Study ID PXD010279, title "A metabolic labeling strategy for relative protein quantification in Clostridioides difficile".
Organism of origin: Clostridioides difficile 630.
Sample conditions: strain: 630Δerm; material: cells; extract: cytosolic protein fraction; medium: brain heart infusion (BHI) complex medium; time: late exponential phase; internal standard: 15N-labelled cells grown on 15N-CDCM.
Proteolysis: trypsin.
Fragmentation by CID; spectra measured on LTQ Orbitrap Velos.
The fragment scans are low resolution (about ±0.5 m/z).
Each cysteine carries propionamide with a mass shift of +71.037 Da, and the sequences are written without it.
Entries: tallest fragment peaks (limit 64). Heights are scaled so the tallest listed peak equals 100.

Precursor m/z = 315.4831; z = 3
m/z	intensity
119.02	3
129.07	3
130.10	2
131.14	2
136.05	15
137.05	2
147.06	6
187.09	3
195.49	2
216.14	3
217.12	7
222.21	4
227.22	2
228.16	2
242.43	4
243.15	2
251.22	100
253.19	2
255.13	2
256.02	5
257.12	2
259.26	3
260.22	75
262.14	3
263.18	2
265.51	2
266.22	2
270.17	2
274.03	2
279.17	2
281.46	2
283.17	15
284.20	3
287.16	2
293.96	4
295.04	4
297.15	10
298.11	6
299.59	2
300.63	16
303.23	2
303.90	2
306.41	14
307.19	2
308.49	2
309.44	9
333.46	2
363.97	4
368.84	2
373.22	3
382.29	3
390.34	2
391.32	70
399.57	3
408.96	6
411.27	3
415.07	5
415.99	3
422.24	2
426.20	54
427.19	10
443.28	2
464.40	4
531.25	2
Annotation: 147.06 [y1 +K], 262.14 [y2 +D], 390.34 [y3 +K], 260.22 [y4²⁺ +E], 391.32 [y6²⁺ +FD], 426.20 [b3 +YFD], 251.22 [y4-H2O²⁺], 283.17 [a2], 136.05 [imm Y], 427.19 [b3 M+1]
Possible peptides:
  YFDEKDK (fair, 80%)
  anything else (speculative, 20%)
Measured neutral mass: 943.427 Da